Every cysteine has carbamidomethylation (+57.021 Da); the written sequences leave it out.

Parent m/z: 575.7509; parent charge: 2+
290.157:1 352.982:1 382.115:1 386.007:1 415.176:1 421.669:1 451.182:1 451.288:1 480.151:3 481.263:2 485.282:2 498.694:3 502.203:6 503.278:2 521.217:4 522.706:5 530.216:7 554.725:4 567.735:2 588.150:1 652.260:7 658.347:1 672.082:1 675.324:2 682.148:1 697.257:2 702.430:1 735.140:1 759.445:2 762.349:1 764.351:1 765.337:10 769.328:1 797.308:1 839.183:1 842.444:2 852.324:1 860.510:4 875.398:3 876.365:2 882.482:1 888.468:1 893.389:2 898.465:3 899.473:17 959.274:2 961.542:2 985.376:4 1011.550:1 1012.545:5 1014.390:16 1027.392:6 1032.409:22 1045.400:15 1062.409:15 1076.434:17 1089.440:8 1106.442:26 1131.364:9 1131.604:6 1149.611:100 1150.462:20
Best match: EQQLMDDSGK, 90%
Error: -8.6 ppm
Share of listed intensity explained: 7%
Bond coverage: 4 of 9
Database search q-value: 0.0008
Organism: Periconia digitata
Matched peaks:
521.217 → y5
652.260 → y6
765.337 → y7
893.389 → y8
875.398 → y8-H2O
876.365 → y8-NH3

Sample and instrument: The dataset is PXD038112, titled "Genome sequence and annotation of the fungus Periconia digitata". The sample analysed here came from Periconia digitata. Sample conditions: strain: Y3 (CNCM I-4278); material: mycelium. The proteins underwent trypsin digestion. Instrument used: timsTOF Pro.